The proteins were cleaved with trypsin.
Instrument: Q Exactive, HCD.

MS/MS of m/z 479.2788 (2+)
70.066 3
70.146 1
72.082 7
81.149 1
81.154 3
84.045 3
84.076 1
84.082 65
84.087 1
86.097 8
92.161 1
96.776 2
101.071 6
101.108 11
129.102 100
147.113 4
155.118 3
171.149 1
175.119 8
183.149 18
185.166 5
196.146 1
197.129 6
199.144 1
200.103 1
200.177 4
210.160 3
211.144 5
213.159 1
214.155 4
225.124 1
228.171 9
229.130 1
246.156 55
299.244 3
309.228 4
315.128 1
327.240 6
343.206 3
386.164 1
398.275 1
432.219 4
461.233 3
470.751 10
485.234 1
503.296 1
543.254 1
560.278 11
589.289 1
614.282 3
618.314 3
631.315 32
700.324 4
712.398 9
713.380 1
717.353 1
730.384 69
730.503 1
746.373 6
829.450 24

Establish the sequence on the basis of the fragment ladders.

The precursor's neutral mass is 956.543 Da, given m/z 479.2788 and charge 2+.

y ladder as read from the C-terminus, with water plus a proton (19.018) as the base:
y1 175.119: +156.101 = R
y2 246.156: +71.037 = A
y ion 432.219: +186.063 = a gap that could be W, or A + D, or E + G
y ion 560.278: +128.059 = Q
y ion 631.315: +71.037 = A
y ion 730.384: +99.069 = V
y ion 829.450: +99.066 = V
The gap from the last y ion to the whole peptide (MH+) is 128.10, which corresponds to K

The b ladder begins at 1.007 (a proton) and is read from the N-terminus:
b2 228.171: +227.164 = a gap that could be K + V
b3 327.240: +99.069 = V
b4 398.275: +71.035 = A
b ion 712.398: +314.123 = a gap that could be Q + W
From the final b ion to the whole peptide (MH+ minus water): 227.14 = a gap that could be A + R, or L/I + N, or Q + V

So far the sequence reads KVVAQ<186.063>AR, with masses in place of the unread parts.

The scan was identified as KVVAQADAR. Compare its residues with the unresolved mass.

186.063 = AD (calculated 186.064)
Its calculated mass is 956.540 Da, and the precursor gives 956.543.

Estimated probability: 99%
Peak labels:
imm V 72.082
imm Q-NH3 84.045
imm K-NH3 84.082
imm Q 101.071
a1 101.108
int. VV-CO 171.149
y1 175.119
int. VV 199.144
int. AQ 200.103
a2 200.177
b2-H2O 210.160
b2-NH3 211.144
b2 228.171
y2-NH3 229.130
y2 246.156
a3 299.244
b3-H2O 309.228
int. QAD 315.128
b3 327.240
int. AQAD 386.164
b4 398.275
y4 432.219
y5-NH3 543.254
y5 560.278
y6 631.315
b7 712.398
y7 730.384
y8 829.450